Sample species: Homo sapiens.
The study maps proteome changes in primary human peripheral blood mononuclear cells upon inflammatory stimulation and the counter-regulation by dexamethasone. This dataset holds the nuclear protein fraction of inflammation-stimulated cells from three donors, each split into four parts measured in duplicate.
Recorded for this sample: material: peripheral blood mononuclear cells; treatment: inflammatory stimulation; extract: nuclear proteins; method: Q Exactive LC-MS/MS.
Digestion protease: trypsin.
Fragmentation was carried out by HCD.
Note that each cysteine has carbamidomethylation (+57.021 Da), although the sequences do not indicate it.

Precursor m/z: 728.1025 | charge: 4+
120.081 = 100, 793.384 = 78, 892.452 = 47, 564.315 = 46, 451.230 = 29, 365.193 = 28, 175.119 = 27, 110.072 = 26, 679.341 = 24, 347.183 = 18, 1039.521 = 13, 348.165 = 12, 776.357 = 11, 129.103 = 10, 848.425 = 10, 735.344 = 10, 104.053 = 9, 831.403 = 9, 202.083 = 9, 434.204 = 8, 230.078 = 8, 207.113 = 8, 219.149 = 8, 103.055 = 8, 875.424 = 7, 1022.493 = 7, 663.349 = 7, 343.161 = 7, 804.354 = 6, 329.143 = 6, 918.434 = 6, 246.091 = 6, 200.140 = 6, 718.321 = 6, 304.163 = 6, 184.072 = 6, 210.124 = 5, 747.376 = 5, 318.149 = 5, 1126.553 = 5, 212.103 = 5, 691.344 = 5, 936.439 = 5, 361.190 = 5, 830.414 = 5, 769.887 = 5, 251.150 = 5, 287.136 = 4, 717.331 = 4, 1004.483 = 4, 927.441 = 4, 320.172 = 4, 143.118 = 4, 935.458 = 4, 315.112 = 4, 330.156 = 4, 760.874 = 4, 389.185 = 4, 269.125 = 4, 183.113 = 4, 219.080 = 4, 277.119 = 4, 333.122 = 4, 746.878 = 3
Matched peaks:
175.119: y1
304.163: y2
451.230: y3
564.315: y4
679.341: y5
793.384: y6
892.452: y7
1039.521: y8
1126.553: y9
365.193: b3
735.344: b7
848.425: b8
935.458: b9
1022.493: b10
769.887: b15 2+
287.136: y2-NH3
434.204: y3-NH3
776.357: y6-NH3
875.424: y7-NH3
210.124: b2-H2O
347.183: b3-H2O
348.165: b3-NH3
717.331: b7-H2O
718.321: b7-NH3
830.414: b8-H2O
831.403: b8-NH3
918.434: b9-NH3
1004.483: b10-H2O
760.874: b15-H2O 2+
200.140: a2
184.072: int. NS-H2O
202.083: int. NS
219.080: int. AM(ox)
230.078: int. ND
246.091: int. MN
277.119: int. FE
315.112: int. MNS-H2O
318.149: int. M(ox)GI
329.143: int. VND
333.122: int. MNS
343.161: int. NDI
389.185: int. AM(ox)GI
104.053: imm. M
110.072: imm. H
120.081: imm. F
Candidates:
- QVHPDTGISSKAM(ox)GIMNSFVNDIFER 90%
- QVHPDTGISSKAMGIM(ox)NSFVNDIFER 10%
The peaks do not settle the modification site.
Theoretical neutral mass: 2908.3848 Da; Precursor mass error: -1.3 ppm; Cleavages seen: 15 of 25; Neutral mass: 2908.381 Da